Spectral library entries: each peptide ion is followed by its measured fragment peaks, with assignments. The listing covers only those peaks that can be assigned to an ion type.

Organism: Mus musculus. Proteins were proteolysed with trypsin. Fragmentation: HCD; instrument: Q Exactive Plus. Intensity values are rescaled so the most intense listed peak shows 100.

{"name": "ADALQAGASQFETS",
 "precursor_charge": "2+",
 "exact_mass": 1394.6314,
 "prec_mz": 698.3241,
 "mz": [120.081, 258.108, 207.097, 189.087, 101.071, 216.098, 187.072, 102.055, 371.193, 106.050, 200.103, 499.255, 313.186, 159.078, 343.199, 570.289, 378.167],
 "relInt": [100, 53, 36, 18, 17, 17, 16, 12, 12, 11, 11, 11, 9, 8, 8, 7, 7],
 "label": ["immonium F", "b3", "y2", "y2-H2O", "immonium Q", "internal-GAS", "b2", "immonium E", "b4", "y1", "internal-AGA", "b5", "internal-ALQ", "a2", "a4", "b6", "internal-FET"]}
Posterior probability: 0.99

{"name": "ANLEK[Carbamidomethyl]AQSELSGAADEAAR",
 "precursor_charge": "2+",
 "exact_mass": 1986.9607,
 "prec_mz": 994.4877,
 "mz": [1375.644, 1176.547, 1304.606, 847.390, 684.367, 960.473, 780.884, 760.359, 446.236, 186.087, 1089.517, 1560.764, 1287.590, 985.978, 299.171, 812.428, 175.119, 632.300, 561.265, 1286.600, 1689.797, 985.475, 317.192, 901.947, 667.340, 1028.500, 243.132, 845.401],
 "relInt": [100, 68, 60, 45, 38, 34, 33, 32, 32, 28, 27, 25, 24, 22, 22, 19, 18, 17, 14, 11, 11, 10, 10, 10, 10, 8, 8, 8],
 "label": ["y14", "y12", "y13", "y9", "b6", "y10", "y15^2", "y8", "y4", "b2", "y11", "y15", "y13-NH3", "precursor-NH3^2", "b3", "b7", "y1", "y6", "y5", "y13-H2O", "y16", "precursor-H2O^2", "y3", "y17^2", "b6-NH3", "b9", "internal-LE", "y16^2"]}
Posterior probability: 0.90

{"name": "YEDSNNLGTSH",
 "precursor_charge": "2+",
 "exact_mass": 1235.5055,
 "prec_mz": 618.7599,
 "mz": [136.076, 265.118, 156.077, 401.177, 110.071, 293.113, 86.097, 944.404, 243.109, 514.260, 829.379, 628.306, 344.156, 102.055, 225.099, 383.164, 228.134, 408.140, 742.343, 926.388],
 "relInt": [100, 49, 24, 21, 20, 16, 15, 15, 14, 10, 7, 7, 6, 5, 5, 5, 4, 4, 4, 3],
 "label": ["immonium Y", "a2", "y1", "y4", "immonium H", "b2", "immonium L/I", "y9", "y2", "y5", "y8", "y6", "y3", "immonium E", "y2-H2O", "y4-H2O", "internal-NL", "b3", "y7", "y9-H2O"]}
Posterior probability: 0.99

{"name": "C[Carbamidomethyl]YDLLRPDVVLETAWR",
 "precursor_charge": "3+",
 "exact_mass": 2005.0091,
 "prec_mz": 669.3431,
 "mz": [841.963, 296.105, 775.409, 175.119, 662.323, 159.091, 533.283, 784.455, 1033.477, 1185.623, 727.909, 923.494, 439.129, 213.086, 201.123, 1132.543, 215.138, 243.133, 973.557, 1231.621, 229.118, 671.369, 1016.446, 517.245, 312.157, 821.400, 158.092, 644.318, 432.236],
 "relInt": [100, 66, 41, 39, 38, 32, 32, 30, 26, 22, 21, 21, 20, 19, 18, 16, 16, 16, 14, 13, 12, 12, 11, 9, 9, 9, 9, 9, 8],
 "label": ["y14^2", "a2", "y6", "y1", "y5", "immonium W", "y4", "y13^2", "b8", "y10", "y12^2", "y15^2", "b3", "internal-PD", "internal-DL-CO", "b9", "internal-LE-CO", "internal-LE", "y8", "b10", "internal-DL", "y11^2", "b8-NH3", "b8^2", "internal-PDV", "b6", "y1-NH3", "y5-H2O", "y3"]}
Posterior probability: 0.99